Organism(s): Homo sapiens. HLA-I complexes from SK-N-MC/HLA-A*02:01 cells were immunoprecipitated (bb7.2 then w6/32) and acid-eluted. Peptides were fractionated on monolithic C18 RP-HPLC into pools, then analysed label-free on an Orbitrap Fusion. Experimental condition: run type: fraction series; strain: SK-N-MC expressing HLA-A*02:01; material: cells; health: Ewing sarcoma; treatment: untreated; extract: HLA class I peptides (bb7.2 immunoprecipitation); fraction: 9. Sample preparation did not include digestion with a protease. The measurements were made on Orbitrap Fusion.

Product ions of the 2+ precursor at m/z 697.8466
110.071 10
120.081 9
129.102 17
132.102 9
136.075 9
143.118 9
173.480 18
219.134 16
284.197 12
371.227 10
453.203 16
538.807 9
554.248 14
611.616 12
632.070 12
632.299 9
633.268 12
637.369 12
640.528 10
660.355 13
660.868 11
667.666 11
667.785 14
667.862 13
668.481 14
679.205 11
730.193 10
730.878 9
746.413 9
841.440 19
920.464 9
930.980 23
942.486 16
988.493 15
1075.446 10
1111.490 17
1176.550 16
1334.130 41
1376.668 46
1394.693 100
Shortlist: {"GLLSQDNLTSM(+15.99)SL": "99%"}
Mods: oxidation on M11; Chemical formula: C57H99N15O23S; Monoisotopic mass: 1393.6759 Da; Explained intensity: 24%; Bond coverage: 6 of 12; Source protein: Multiple epidermal growth factor-like domains protein 8 (MEGF8, Q7Z7M0); Residues: 2833-2845; Organism: Homo sapiens
Ions assigned:
110.071 10 ?
120.081 9 ?
129.102 17 ?
132.102 9 y1
136.075 9 ?
143.118 9 a2
173.480 18 ?
219.134 16 y2
284.197 12 b3
371.227 10 b4
453.203 16 y4
538.807 9 ?
554.248 14 y5
611.616 12 ?
632.070 12 ?
632.299 9 ?
633.268 12 ?
637.369 12 ?
640.528 10 ?
660.355 13 ?
660.868 11 ?
667.666 11 ?
667.785 14 ?
667.862 13 ?
668.481 14 ?
679.205 11 ?
730.193 10 ?
730.878 9 ?
746.413 9 ?
841.440 19 b8
920.464 9 ?
930.980 23 ?
942.486 16 b9
988.493 15 ?
1075.446 10 ?
1111.490 17 y10
1176.550 16 b11
1334.130 41 ?
1376.668 46 ?
1394.693 100 ?